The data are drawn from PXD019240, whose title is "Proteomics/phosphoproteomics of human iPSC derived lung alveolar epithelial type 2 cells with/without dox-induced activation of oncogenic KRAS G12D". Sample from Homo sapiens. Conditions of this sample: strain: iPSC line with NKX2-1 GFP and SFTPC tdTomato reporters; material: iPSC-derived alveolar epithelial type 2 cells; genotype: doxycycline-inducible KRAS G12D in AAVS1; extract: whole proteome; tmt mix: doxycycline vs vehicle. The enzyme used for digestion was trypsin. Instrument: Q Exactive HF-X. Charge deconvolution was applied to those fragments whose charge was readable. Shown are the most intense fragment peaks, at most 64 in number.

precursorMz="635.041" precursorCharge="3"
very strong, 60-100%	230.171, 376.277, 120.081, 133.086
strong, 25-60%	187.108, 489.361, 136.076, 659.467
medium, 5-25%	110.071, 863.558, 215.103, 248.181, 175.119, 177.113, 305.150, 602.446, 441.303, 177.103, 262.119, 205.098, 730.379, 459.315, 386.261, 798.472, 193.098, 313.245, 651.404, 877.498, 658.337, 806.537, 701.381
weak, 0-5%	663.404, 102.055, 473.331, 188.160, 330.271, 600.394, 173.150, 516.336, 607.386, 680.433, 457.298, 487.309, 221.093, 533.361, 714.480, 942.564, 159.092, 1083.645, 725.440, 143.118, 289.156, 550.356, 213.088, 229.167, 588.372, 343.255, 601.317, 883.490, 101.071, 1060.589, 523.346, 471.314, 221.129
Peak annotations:
376.277,y1
489.361,y2
602.446,y3
659.467,y4
806.537,y5
863.558,y6
1083.645,y8
215.103,b2
877.498,b6
187.108,a2
177.103,int. GF-CO
193.098,int. GY-CO
205.098,int. GF
221.093,int. GY
262.119,int. GFG
441.303,int. TK[TMT6plex]-H2O
459.315,int. TK[TMT6plex]
516.336,int. TK[TMT6plex]G
663.404,int. FTK[TMT6plex]G
120.081,Imm-F
136.076,Imm-Y
230.171,cleaved tag
Rank 1: DVFTK[TMT6plex]GYGFGLIK[TMT6plex]
How sure: 0.99
Mods: a TMT 6/10/11-plex tag on K5 and a TMT 6/10/11-plex tag on K13; Chemical formula: C86[13C]8H145N17[15N]2O22; From protein: Non-selective voltage-gated ion channel VDAC1 (VDAC1, P21796); Protein positions: 16-28; Species: Homo sapiens; Neutral mass: 1902.101 Da